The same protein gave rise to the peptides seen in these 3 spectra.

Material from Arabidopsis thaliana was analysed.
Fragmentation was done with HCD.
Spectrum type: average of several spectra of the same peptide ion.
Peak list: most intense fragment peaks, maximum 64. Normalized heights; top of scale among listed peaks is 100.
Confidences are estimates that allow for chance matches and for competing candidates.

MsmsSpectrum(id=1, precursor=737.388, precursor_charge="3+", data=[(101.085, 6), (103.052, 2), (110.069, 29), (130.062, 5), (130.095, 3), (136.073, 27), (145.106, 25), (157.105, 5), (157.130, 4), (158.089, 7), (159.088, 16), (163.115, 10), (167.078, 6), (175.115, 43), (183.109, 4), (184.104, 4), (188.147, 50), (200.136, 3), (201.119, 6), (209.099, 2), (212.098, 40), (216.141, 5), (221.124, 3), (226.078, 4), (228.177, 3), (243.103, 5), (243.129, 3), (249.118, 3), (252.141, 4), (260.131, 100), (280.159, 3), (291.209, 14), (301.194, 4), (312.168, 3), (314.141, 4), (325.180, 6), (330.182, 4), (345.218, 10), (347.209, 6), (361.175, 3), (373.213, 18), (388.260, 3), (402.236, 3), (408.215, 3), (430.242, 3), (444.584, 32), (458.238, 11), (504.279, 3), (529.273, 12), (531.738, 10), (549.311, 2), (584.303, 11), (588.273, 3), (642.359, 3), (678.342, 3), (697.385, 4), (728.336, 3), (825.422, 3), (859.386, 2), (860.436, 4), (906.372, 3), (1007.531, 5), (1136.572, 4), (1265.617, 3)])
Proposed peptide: (itraq4)-DIPNLTFEEFK(itraq4)EFHR, probability 99%
Ions assigned: 110.069 H immonium, 145.106 whole tag, 157.105 y1-18, 158.089 y1-17, 175.115 y1, 260.131 b1, 312.168 y2, 325.180 internal IPN, 345.218 a2, 373.213 b2, 549.311 internal EFK(itraq4), 584.303 b4, 588.273 y4, 678.342 internal EEFK(itraq4), 697.385 b5, 1007.531 y6, 1136.572 y7, 1265.617 y8

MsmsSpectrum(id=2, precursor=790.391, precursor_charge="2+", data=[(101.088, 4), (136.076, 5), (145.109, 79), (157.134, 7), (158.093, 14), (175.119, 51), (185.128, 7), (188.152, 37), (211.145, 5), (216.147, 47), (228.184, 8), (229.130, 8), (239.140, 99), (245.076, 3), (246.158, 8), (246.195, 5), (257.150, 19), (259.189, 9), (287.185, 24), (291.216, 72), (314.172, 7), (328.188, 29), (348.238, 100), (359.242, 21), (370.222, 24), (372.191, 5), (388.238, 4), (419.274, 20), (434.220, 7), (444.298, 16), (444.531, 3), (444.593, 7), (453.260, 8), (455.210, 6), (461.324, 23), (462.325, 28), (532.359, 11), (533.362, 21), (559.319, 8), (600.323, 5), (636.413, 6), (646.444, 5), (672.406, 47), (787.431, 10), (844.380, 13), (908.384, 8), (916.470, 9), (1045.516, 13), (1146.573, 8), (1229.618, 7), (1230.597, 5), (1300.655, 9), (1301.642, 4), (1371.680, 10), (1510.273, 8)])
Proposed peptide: (itraq4)-AAM(ox)TEEDLAELAR, probability 99%
Ions assigned: 145.109 whole tag, 158.093 y1-17, 175.119 y1, 188.152 a1, 216.147 b1, 229.130 y2-17, 246.158 y2, 259.189 a2, 287.185 b2, 314.172 internal LAE, 328.188 y6-17^2+, 359.242 y3, 370.222 b3-64, 434.220 b3, 559.319 y5, 672.406 y6, 787.431 y7, 844.380 b7-64, 908.384 b7, 916.470 y8, 1045.516 y9, 1146.573 y10, 1229.618 y11-64, 1300.655 y12-64, 1301.642 y12-64 iso1

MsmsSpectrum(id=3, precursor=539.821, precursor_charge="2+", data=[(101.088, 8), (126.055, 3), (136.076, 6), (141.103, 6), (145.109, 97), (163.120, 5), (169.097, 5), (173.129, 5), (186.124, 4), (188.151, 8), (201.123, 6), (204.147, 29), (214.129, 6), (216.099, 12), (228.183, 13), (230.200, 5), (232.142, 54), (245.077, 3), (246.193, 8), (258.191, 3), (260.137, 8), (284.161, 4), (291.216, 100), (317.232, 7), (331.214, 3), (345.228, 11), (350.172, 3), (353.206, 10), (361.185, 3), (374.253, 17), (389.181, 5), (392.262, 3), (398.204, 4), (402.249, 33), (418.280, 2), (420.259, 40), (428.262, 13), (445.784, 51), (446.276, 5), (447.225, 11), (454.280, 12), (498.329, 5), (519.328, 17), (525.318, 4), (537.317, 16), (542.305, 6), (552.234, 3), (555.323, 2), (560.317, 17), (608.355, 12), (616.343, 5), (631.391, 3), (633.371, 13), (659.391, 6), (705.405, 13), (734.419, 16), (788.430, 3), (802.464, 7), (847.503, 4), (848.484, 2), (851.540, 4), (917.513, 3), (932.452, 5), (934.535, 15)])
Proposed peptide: (itraq4)-SLTNVEK(itraq4), probability 99%
Ions assigned: 145.109 whole tag, 204.147 a1, 216.099 internal TN, 232.142 b1, 291.216 y1, 317.232 a2, 345.228 b2, 402.249 y2-18, 418.280 a3, 420.259 y2, 428.262 b3-18, 446.276 b3, 519.328 y3, 542.305 b4-18, 560.317 b4, 616.343 y4-17, 631.391 a5, 633.371 y4, 659.391 b5, 734.419 y5, 788.430 b6, 847.503 y6

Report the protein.
Presequence protease 1, chloroplastic/mitochondrial (PREP1, Q9LJL3).

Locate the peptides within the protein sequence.
DIPNLTFEEFKEFHR (298-312), AAMTEEDLAELAR (589-601), SLTNVEK (853-859).

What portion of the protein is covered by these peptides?
covered=35; length=1080 residues; coverage=3%